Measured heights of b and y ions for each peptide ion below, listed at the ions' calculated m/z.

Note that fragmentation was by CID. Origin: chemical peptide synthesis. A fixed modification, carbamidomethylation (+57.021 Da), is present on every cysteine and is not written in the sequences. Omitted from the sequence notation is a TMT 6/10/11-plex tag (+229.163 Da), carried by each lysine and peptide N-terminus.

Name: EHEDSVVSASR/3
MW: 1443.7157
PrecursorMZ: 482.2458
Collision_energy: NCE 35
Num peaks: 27
175.119 40 y1
248.639 70 b2^2
260.148 20 y5^2
262.151 40 y2
313.161 150 b3^2
333.188 120 y3
359.213 50 b1
370.674 480 b4^2
410.712 20 y8^2
414.190 460 b5^2
420.220 699 y4
463.724 480 b6^2
475.233 20 y9^2
496.272 210 b2
513.259 210 b7^2
519.289 999 y5
543.762 20 y10^2
556.775 80 b8^2
592.293 10 b9^2
618.357 130 y6
625.314 30 b3
635.809 30 b10^2
705.389 150 y7
740.341 30 b4
820.416 90 y8
827.373 30 b5
926.442 50 b6

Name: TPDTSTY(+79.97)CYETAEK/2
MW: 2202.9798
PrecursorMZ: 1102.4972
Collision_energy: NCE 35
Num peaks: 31
331.218 170 b1
376.276 250 y1
428.271 30 b2
505.318 160 y2
543.298 639 b3
576.355 120 y3
644.345 170 b4
677.403 330 y4
686.788 10 y8^2
731.377 90 b5
780.828 20 y10^2
806.446 150 y5
831.352 20 y11^2
832.425 50 b6
888.865 80 y12^2
937.392 100 y13^2
969.509 130 y6
1075.455 999 b7
1129.540 130 y7
1235.485 40 b8
1372.569 90 y8
1398.549 50 b9
1473.617 120 y9
1527.591 90 b10
1560.649 200 y10
1628.639 20 b11
1661.697 649 y11
1699.676 30 b12
1776.724 60 y12
1828.719 120 b13
1873.776 370 y13

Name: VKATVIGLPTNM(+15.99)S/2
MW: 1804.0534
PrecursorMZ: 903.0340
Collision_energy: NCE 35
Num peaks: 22
367.128 30 y3
535.871 20 b6^2
564.381 70 b7^2
565.229 599 y5
620.923 170 b8^2
669.450 20 b9^2
678.313 30 y6
686.497 20 b2
719.974 40 b10^2
735.334 40 y7
757.534 30 b3
776.995 150 b11^2
848.418 70 y8
850.513 170 b12^2
858.581 40 b4
957.650 150 b5
1070.734 300 b6
1127.755 120 b7
1240.839 999 b8
1438.940 30 b10
1476.829 10 y12
1552.983 10 b11

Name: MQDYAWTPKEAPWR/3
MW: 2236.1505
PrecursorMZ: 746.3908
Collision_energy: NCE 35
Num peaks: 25
361.198 70 y2
458.251 70 y3
489.269 60 b2
529.288 390 y4
556.824 330 y7^2
604.296 669 b3
607.348 120 y8^2
658.331 40 y5
700.388 130 y9^2
735.906 30 y10^2
767.360 110 b4
790.421 90 b9^2
817.438 999 y11^2
838.397 280 b5
854.942 649 b10^2
874.952 60 y12^2
890.461 280 b11^2
938.981 90 y13^2
1015.589 20 y6
1024.476 110 b6
1032.027 140 b13^2
1112.641 240 y7
1125.524 80 b7
1213.689 60 y8
1399.768 20 y9

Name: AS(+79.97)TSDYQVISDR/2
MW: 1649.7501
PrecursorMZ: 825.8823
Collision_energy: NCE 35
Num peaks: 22
301.207 100 b1
359.198 20 y6^2
377.178 130 y3
468.206 60 b2
490.262 140 y4
541.759 10 y9^2
569.253 30 b3
589.330 110 y5
656.285 30 b4
717.389 90 y6
771.312 350 b5
880.452 999 y7
934.376 60 b6
995.479 100 y8
1062.434 100 b7
1082.511 220 y9
1161.503 110 b8
1183.559 549 y10
1274.587 150 b9
1350.557 30 y11
1361.619 20 b10
1476.646 170 b11